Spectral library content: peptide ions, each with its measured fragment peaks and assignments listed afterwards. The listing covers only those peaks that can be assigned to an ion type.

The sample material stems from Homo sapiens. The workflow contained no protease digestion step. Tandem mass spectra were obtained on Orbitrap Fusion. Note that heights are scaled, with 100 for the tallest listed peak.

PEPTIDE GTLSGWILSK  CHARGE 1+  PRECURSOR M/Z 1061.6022
147.113  9 "y1"
159.092  29 "imm. W"
201.125  3 "int LS"
216.114  4 "int GW-CO"
216.135  8 "y2-H2O"
234.145  36 "y2"
240.135  2 "int LSG-H2O"
244.108  26 "int GW"
258.144  3 "int LSG"
272.161  6 "b3"
272.177  6 "int WI-CO"
300.172  10 "int WI"
329.218  4 "y3-H2O"
331.140  42 "int SGW"
347.229  38 "y3"
357.193  18 "int GWI"
359.193  6 "b4"
398.205  16 "b5-H2O"
444.225  42 "int LSGW"
460.314  46 "y4"
574.299  55 "a6"
584.284  100 "b6-H2O"
602.295  43 "b6"
646.395  18 "y5"
697.367  58 "b7-H2O"
703.414  8 "y6"
715.379  31 "b7"
790.451  22 "y7"
810.452  6 "b8-H2O"
828.464  4 "b8"
903.539  8 "y8"
1043.594  9 "parent-H2O"
Est. probability: 0.99

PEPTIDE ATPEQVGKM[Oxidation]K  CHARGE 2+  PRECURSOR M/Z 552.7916
129.102  6 "y1-H2O"
130.086  1 "y1-NH3"
145.098  10 "a2"
147.113  2 "y1"
173.092  6 "b2"
186.124  2 "int GK"
199.108  8 "int TP"
227.103  12 "int PE"
230.151  2 "y2-CH4SO"
285.192  1 "int VGK"
294.149  4 "y2"
355.162  12 "int PEQ"
415.268  6 "y4-CH4SO"
422.244  2 "y3"
454.230  5 "int PEQV"
457.743  2 "y8-H2O²⁺"
458.236  2 "y8-NH3²⁺"
461.254  1 "y4-H2O"
479.266  12 "y4"
514.335  5 "y5-CH4SO"
520.791  2 "parent-CH4SO²⁺"
578.335  10 "y5"
639.349  5 "int PEQVGK"
642.395  7 "y6-CH4SO"
689.368  10 "y6-NH3"
706.394  12 "y6"
771.440  9 "y7-CH4SO"
817.427  5 "y7-H2O"
835.436  14 "y7"
868.490  58 "y8-CH4SO"
932.489  100 "y8"
969.537  2 "y9-CH4SO"
1033.534  5 "y9"
Est. probability: 0.99

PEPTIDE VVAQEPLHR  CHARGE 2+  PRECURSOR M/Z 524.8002
101.070  2 "imm. Q"
110.072  3 "imm. H"
143.118  1 "int VA-CO"
171.114  1 "int VA"
171.149  27 "a2"
175.119  8 "y1"
199.145  14 "b2"
200.103  6 "int AQ"
258.110  1 "int QE"
261.661  1 "y4²⁺"
270.182  2 "b3"
295.152  2 "y2-NH3"
299.172  1 "int VAQ"
312.179  3 "y2"
329.146  3 "int AQE"
425.264  1 "y3"
475.266  1 "y8²⁺"
505.289  4 "y4-NH3"
522.316  49 "y4"
633.349  4 "y5-H2O"
651.359  22 "y5"
761.408  2 "y6-H2O"
762.391  9 "y6-NH3"
779.418  20 "y6"
833.428  8 "y7-NH3"
850.455  100 "y7"
949.522  9 "y8"
Est. probability: 0.99